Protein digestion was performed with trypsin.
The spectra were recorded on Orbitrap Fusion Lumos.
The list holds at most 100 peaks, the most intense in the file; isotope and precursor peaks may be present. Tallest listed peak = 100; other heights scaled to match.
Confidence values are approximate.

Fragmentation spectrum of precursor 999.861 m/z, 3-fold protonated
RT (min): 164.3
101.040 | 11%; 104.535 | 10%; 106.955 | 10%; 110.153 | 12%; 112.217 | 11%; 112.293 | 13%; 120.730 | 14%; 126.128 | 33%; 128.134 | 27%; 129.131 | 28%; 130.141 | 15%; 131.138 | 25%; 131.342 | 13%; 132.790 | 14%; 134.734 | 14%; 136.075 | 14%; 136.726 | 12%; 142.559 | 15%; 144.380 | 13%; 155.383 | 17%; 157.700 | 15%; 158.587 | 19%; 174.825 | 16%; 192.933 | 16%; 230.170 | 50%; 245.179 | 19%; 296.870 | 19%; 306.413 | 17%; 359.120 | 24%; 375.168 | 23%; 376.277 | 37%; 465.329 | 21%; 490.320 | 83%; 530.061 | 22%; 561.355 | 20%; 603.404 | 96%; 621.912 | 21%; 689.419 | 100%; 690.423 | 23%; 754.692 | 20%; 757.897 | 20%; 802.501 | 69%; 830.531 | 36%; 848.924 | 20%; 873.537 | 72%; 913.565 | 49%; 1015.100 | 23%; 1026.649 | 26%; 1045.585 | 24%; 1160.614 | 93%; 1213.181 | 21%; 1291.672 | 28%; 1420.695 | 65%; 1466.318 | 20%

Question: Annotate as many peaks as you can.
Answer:
* 376.277 = y1
* 603.404 = y3
* 830.531 = y5
* 490.320 = b2
* 561.355 = b3
* 689.419 = b4
* 802.501 = b5
* 873.537 = b6
* 1045.585 = b8
* 1160.614 = b9
* 1291.672 = b10
* 1420.695 = b11
* 913.565 = y6-CH4SO
* 1026.649 = y7-CH4SO
* 359.120 = int. AGDD
* 375.168 = int. LM(ox)N
* 230.170 = whole tag
* 126.128 = reporter ion
* 128.134 = reporter ion
* 129.131 = reporter ion
* 130.141 = reporter ion
* 131.138 = reporter ion
* 690.423 = b4 isotope

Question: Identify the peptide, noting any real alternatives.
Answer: (tmt)-LFAQLAGDDMEVSATELM(ox)NILNK(tmt) (prob. 99%)

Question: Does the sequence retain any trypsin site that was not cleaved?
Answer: None.

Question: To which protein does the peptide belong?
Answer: EF-hand domain-containing protein (PCYOX1, A0ABI7ZTT2), residues 130 to 152.

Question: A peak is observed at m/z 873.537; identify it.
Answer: Peak m/z 873.537 -> b6: the first 6 residues (LFAQLA), charge 1+.

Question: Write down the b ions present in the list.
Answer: b2, b3, b4, b5, b6, b8, b9, b10 and b11.